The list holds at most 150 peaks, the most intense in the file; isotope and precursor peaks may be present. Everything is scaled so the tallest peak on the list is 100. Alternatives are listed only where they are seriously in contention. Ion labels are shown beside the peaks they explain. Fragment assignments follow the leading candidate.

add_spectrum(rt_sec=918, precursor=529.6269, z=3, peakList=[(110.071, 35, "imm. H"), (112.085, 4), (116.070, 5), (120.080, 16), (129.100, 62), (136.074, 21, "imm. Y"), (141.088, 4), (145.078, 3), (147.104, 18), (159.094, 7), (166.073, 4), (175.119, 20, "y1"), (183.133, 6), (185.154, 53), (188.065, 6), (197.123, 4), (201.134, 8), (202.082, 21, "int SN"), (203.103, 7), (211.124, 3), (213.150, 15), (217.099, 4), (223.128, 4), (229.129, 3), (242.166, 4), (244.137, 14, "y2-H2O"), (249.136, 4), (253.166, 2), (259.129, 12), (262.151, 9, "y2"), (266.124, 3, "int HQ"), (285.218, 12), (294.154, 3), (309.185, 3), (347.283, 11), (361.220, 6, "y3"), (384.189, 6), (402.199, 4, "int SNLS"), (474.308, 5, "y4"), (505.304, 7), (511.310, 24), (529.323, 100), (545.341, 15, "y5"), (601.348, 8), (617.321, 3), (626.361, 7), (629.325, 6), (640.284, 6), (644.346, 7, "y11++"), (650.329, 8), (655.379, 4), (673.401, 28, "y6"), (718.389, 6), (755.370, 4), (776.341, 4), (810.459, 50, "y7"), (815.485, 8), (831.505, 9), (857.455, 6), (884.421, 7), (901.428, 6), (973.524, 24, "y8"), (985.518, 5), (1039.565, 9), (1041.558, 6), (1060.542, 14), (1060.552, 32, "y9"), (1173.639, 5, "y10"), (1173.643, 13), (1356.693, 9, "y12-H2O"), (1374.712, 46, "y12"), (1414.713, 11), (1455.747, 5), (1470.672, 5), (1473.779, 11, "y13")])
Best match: IVSNLSYHQAIVSR - 99%
Modifications: none
Chemical formula: C70H115N21O21
Calculated mass: 1585.8576 Da
Error: +0.8 ppm
Order taken from the database: none

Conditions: Protease: trypsin.